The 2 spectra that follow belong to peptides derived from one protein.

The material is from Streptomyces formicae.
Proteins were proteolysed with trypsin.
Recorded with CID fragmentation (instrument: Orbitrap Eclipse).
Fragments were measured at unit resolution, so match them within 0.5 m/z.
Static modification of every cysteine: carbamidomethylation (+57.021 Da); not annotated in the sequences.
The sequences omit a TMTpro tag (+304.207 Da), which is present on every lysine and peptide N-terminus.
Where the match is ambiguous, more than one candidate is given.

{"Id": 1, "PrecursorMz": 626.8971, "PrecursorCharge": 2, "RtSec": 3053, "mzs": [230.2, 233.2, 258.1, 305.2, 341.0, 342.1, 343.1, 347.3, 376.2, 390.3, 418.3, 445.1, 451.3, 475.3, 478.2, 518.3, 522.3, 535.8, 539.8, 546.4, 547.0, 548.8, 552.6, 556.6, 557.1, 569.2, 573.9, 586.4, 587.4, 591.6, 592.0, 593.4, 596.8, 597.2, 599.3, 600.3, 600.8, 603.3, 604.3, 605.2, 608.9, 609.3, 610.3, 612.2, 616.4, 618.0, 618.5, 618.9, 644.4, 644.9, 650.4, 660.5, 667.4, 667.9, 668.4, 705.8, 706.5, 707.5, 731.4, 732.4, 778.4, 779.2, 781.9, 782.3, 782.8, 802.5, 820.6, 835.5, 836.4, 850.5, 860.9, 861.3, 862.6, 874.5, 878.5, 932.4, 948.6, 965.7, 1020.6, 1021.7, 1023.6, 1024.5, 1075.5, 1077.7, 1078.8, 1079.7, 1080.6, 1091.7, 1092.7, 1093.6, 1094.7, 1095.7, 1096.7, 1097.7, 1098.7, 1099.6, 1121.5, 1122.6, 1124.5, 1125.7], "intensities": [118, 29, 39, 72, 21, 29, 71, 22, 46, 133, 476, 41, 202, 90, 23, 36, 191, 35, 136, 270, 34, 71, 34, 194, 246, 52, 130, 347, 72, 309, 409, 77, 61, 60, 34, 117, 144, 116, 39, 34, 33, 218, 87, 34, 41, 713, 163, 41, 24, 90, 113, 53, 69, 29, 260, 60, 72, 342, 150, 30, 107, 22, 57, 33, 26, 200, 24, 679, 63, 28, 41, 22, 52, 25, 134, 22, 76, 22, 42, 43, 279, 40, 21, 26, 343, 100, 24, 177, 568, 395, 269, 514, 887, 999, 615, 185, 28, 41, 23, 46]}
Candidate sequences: {"LGAGGAAK": "99%"}
Identified fragments: precursor-H2O++ (618.0) | y7+ (835.5) | b1+ (418.3) | y5+ (707.5) | b3+ (546.4) | y1+ (451.3) | b7+ (802.5) | y2+ (522.3) | b6+ (731.4) | a1+ (390.3) | b4+ (603.3) | y4+ (650.4) | y6+ (778.4) | b2+ (475.3) | y3+ (593.4) | y7+ M+1 (836.4) | b5+ (660.5) | b4+ M+1 (604.3) | a3+ (518.3) | b6+ M+1 (732.4) | y6+ M+1 (779.2)

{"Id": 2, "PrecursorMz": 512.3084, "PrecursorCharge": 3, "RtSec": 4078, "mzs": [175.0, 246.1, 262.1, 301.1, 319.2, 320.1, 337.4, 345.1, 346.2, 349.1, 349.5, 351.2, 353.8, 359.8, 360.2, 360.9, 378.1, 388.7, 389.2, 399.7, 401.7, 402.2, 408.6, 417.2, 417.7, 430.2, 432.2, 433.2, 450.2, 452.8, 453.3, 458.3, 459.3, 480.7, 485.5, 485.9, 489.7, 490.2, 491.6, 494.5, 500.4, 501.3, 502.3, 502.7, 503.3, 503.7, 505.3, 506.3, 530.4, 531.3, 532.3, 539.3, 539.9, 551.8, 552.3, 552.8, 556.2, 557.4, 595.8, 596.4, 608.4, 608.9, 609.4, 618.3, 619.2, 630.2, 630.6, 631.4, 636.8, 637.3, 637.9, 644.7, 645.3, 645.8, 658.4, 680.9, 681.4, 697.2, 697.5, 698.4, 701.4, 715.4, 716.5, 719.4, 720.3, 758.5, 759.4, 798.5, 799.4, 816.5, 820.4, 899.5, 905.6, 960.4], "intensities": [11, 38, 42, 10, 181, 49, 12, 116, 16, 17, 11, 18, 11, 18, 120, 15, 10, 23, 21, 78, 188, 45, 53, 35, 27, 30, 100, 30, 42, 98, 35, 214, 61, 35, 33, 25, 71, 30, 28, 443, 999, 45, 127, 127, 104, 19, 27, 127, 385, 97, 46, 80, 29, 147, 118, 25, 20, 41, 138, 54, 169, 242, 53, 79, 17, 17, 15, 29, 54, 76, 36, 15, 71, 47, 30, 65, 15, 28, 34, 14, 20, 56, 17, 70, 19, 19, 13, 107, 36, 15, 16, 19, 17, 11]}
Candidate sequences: {"AELTTGTVLVAR": "99%"}
Identified fragments: b8-H2O++ (530.4) | y4+ (458.3) | b9++ (595.8) | precursor-H2O+++ (506.3) | y3+ (345.1) | b8++ or y5-H2O+ (539.3) | b3+ (618.3) | b4+ (719.4) | y7+ (715.4) | y5+ (557.4) | y2+ (246.1) | y6+ (658.4) | b2+ (505.3) | b4-H2O+ (701.4) | b4+ M+1 (720.3) | y7+ M+1 (716.5) | b3+ M+1 (619.2)

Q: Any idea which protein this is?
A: N-acetyltransferase domain-containing protein (KY5_1350c, A0A291Q4D2).

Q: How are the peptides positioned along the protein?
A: AELTTGTVLVAR (50-61), LGAGGAAK (108-115).

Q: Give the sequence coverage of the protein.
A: In residues: 20 of 167, or 12%.